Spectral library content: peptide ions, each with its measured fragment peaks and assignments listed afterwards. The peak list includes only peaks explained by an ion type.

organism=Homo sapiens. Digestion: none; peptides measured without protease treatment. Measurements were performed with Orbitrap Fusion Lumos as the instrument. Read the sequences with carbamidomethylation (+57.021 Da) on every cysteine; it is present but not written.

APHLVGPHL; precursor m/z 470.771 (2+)
110.071	165	imm(H)
141.102	78	a2
169.097	55	b2
235.119	72	int(PH)
251.150	82	y2-H2O
269.160	66	y2
288.144	34	b3-H2O
306.155	79	b3
366.213	39	y3
405.222	82	b8 2+
407.240	35	int(HLVG)
419.239	38	b4
423.234	97	y4
504.292	82	int(PHLVG)
518.307	27	b5
522.302	225	y5
575.331	45	b6
635.388	220	y6
672.384	43	b7
772.445	999	y7
869.497	309	y8
940.533	232	precursor
Reliability: very strong